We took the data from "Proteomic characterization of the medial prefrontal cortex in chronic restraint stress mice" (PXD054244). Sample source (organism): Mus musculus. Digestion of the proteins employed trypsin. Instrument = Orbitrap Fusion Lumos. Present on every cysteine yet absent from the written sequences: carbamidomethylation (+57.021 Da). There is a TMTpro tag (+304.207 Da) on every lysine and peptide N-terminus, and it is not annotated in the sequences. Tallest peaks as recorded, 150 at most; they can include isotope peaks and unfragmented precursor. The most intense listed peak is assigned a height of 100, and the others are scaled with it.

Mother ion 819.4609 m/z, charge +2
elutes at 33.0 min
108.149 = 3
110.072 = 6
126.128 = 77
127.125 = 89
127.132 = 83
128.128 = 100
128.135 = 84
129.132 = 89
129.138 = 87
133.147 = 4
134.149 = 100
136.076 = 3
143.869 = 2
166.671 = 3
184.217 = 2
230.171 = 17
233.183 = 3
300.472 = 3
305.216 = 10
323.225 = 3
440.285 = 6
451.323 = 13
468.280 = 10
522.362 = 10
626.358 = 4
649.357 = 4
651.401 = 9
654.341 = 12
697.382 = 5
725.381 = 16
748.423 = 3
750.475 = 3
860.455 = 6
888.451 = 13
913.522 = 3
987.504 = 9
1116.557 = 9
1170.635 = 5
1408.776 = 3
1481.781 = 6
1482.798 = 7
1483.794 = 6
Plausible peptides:
1. YGEAYVEAK	99%
Molecular formula: C63[13C]14H118N12[15N]4O22 | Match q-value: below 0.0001 | Protein match: Synaptotagmin-12 (Syt12, Q920N7) | Protein positions: 66-74
Peak annotations: 451.323 -> y1+, 522.362 -> y2+, 651.401 -> y3+, 750.475 -> y4+, 913.522 -> y5+, 1170.635 -> y8+, 468.280 -> b1+, 654.341 -> b3+, 725.381 -> b4+, 888.451 -> b5+, 987.504 -> b6+, 1116.557 -> b7+, 440.285 -> a1+, 626.358 -> a3+, 697.382 -> a4+, 860.455 -> a5+, 136.076 -> immonium Y, 305.216 -> whole tag, 126.128 -> tag reporter, 127.125 -> tag reporter, 127.132 -> tag reporter, 128.128 -> tag reporter, 128.135 -> tag reporter, 129.132 -> tag reporter, 129.138 -> tag reporter, 133.147 -> tag reporter, 134.149 -> tag reporter